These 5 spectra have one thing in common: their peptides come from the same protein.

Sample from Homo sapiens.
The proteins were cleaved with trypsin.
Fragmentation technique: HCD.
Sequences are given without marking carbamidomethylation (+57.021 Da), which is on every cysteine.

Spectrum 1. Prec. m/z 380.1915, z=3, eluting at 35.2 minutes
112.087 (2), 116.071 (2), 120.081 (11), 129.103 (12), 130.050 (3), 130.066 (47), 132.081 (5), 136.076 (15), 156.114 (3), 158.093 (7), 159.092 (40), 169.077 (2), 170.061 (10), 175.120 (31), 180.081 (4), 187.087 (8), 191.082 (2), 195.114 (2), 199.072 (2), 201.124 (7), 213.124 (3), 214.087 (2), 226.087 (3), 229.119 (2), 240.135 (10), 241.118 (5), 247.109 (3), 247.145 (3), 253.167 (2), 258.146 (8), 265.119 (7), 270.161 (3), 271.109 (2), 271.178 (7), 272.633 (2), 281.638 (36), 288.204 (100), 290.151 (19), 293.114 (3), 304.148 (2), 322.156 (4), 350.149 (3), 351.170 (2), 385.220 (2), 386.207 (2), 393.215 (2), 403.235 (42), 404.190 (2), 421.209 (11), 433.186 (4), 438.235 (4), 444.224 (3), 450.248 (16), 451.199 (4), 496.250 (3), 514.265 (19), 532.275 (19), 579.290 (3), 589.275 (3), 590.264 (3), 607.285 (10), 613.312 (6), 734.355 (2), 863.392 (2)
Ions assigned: immonium R-NH3 = 112.09, immonium Y = 136.08, y1-NH3 = 158.09, immonium W = 159.09, y1 = 175.12, internal N(+0.98)L-CO = 201.12, internal N(+0.98)L = 229.12, b2-H2O = 240.14, b2-NH3 = 241.12, b2 = 258.15, internal EY-CO = 265.12, y2-NH3 = 271.18, y2 = 288.20, internal EY = 293.11, b4(2+) = 304.15, internal YW-CO = 322.16, internal YW = 350.15, y5-NH3(2+) = 351.17, y3-H2O = 385.22, y3-NH3 = 386.21, a3 = 393.22, y3 = 403.24, b3 = 421.21, y4-H2O = 514.27, y4 = 532.28, a4 = 579.29, b4-H2O = 589.28, b4-NH3 = 590.26, b4 = 607.29
Best hit: KEYWEN(+0.98)LR
Reliability: 99%
Could also be: -

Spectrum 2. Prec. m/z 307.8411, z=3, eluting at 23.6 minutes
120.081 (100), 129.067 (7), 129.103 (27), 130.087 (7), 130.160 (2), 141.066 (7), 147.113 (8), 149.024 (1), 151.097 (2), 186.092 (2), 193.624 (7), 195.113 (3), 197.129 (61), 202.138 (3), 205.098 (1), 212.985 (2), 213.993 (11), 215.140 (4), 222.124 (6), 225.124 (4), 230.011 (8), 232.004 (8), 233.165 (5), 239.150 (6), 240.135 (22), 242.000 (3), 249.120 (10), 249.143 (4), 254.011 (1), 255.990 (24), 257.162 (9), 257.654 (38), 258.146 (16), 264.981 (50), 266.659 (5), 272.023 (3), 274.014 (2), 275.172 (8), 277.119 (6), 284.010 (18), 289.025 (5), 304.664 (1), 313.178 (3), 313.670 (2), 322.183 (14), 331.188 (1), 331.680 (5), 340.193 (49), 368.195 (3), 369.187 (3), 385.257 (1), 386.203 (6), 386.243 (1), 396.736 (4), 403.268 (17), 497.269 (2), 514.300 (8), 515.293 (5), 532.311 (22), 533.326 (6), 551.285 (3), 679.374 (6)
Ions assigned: immonium F = 120.08, y1-H2O = 129.10, y1-NH3 = 130.09, y1 = 147.11, y3-NH3(2+) = 193.62, y3(2+) = 202.14, a2 = 215.14, b2-H2O = 225.12, y2-H2O = 257.16, y4-H2O(2+) = 257.65, y2-NH3 = 258.15, y4(2+) = 266.66, y2 = 275.17, internal FE = 277.12, y5-H2O(2+) = 331.19, y5-NH3(2+) = 331.68, y5(2+) = 340.19, internal EKQ-H2O = 368.20, y3-H2O = 385.26, internal EKQ = 386.20, y3-NH3 = 386.24, y6(2+) = 396.74, y3 = 403.27, y4-H2O = 514.30, y4 = 532.31, y5 = 679.37
Best hit: ELFEKQK
Reliability: 99%
Could also be: -

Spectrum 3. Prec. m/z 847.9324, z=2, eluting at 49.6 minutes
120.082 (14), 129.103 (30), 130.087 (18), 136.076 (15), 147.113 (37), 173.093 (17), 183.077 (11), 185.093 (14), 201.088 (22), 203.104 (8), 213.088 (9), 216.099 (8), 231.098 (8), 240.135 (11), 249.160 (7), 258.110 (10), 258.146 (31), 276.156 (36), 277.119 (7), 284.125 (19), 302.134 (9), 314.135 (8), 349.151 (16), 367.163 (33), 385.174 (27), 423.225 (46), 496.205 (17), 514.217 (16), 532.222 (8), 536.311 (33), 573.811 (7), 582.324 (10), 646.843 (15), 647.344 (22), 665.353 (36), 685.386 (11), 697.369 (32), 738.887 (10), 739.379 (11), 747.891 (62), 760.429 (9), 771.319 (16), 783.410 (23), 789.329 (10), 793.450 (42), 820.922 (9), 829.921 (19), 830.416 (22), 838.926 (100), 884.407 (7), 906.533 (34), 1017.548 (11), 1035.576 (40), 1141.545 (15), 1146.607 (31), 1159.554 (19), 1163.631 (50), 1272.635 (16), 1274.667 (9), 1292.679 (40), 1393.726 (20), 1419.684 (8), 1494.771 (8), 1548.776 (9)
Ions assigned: immonium F = 120.08, y1-H2O = 129.10, y1-NH3 = 130.09, y1 = 147.11, a2 = 173.09, b2-H2O = 183.08, internal TT-H2O = 185.09, b2 = 201.09, internal TT = 203.10, internal TE-H2O = 213.09, internal TE = 231.10, internal EQ = 258.11, y2-H2O = 258.15, y2 = 276.16, internal FE = 277.12, b3-H2O = 284.13, b3 = 302.13, b4-H2O = 385.17, y3 = 423.23, b5-H2O = 514.22, b5 = 532.22, y4 = 536.31, y9-NH3(2+) = 573.81, y9(2+) = 582.32, y10(2+) = 646.84, y5-H2O = 647.34, y5 = 665.35, y11(2+) = 697.37, y12-H2O(2+) = 738.89, y12-NH3(2+) = 739.38, y12(2+) = 747.89, b7-H2O = 771.32, y13(2+) = 783.41, b7 = 789.33, y6 = 793.45, parent-H2O(2+) = 838.93, b8-H2O = 884.41, y7 = 906.53, y8 = 1035.58, b10-H2O = 1141.55, y9-NH3 = 1146.61, b10 = 1159.55, y9 = 1163.63, b11 = 1272.64, y10-H2O = 1274.67, y10 = 1292.68, y11 = 1393.73, y12 = 1494.77, y13-NH3 = 1548.78
Best hit: EATTEQQ(+0.98)LKELFEK
Reliability: 99%
Could also be: -

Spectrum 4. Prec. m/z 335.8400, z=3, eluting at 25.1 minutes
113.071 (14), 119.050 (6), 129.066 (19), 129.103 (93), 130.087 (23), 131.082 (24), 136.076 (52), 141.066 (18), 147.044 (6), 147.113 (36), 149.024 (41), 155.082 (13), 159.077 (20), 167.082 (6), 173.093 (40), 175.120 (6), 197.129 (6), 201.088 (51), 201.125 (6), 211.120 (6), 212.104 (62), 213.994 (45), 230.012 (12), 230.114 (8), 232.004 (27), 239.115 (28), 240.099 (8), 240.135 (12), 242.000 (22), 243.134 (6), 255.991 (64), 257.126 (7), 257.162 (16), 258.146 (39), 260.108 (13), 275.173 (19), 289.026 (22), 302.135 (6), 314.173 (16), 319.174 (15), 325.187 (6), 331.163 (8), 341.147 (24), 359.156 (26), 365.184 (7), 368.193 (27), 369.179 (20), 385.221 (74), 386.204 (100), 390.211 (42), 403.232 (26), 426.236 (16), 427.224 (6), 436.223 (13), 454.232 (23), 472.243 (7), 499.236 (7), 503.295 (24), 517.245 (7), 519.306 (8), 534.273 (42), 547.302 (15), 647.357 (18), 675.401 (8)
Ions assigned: y1-H2O = 129.10, y1-NH3 = 130.09, a2 = 131.08, b2-H2O = 141.07, y1 = 147.11, b2 = 159.08, b3-H2O = 212.10, b3 = 230.11, y2-H2O = 257.16, y2-NH3 = 258.15, y2 = 275.17, internal TAE = 302.14, internal AEL = 314.17, a4 = 331.16, b4-H2O = 341.15, b4 = 359.16, y3-H2O = 385.22, y3-NH3 = 386.20, y3 = 403.23, b5-H2O = 454.23, b5 = 472.24, y4-NH3 = 517.25, y4 = 534.27, y5 = 647.36
Best hit: GTAELMQQK
Reliability: 99%
Could also be: -

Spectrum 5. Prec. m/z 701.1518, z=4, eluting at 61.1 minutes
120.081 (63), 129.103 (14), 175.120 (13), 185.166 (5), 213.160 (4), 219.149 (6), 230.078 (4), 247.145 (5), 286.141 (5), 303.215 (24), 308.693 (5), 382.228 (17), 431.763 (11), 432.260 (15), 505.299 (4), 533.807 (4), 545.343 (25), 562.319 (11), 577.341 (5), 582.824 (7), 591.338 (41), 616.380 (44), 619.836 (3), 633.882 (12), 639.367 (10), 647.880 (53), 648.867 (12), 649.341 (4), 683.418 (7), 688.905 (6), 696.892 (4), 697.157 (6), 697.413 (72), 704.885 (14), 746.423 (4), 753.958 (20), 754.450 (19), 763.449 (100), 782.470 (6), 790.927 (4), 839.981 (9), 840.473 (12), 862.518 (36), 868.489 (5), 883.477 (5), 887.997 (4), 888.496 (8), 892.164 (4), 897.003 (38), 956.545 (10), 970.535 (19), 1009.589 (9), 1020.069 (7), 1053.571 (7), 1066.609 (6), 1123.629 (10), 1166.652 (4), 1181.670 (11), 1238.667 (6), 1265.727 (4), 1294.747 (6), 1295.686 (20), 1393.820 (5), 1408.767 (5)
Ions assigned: immonium F = 120.08, y1 = 175.12, internal IV-CO = 185.17, internal IV = 213.16, internal FV-CO = 219.15, internal GDG = 230.08, internal FV = 247.15, internal IGD = 286.14, y2 = 303.22, y5(2+) = 308.69, y6(2+) = 382.23, y7(2+) = 431.76, y3 = 432.26, y8(2+) = 505.30, y9(2+) = 533.81, y4 = 545.34, y10(2+) = 562.32, b11-NH3(2+) = 582.82, b11(2+) = 591.34, y5 = 616.38, y11(2+) = 619.84, b12-NH3(2+) = 639.37, b12(2+) = 647.88, b13-NH3(2+) = 688.91, parent-NH3(4+) = 696.89, b13(2+) = 697.41, y13(2+) = 704.89, y6-NH3 = 746.42, b14(2+) = 753.96, y6 = 763.45, b15(2+) = 782.47, b16(2+) = 839.98, y7 = 862.52, b17(2+) = 868.49, b18-H2O(2+) = 888.00, b18-NH3(2+) = 888.50, b18(2+) = 897.00, b19(2+) = 970.54, y8 = 1009.59, b20(2+) = 1020.07, y9 = 1066.61, y10 = 1123.63, b11 = 1181.67, y11 = 1238.67, b12 = 1294.75, y12 = 1295.69, b13 = 1393.82, y13 = 1408.77
Best hit: KGILERLNAGEIVIGDGGFVFALEKR
Reliability: 99%
Could also be: -

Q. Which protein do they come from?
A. Betaine--homocysteine S-methyltransferase 1 (BHMT, Q93088).

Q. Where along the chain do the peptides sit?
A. KGILERLNAGEIVIGDGGFVFALEKR (11-36), KEYWENLR (349-356), GTAELMQQK (378-386), EATTEQQLKELFEK (387-400), ELFEKQK (396-402).

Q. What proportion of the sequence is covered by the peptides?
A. A total of 59 of 406 residues (15%).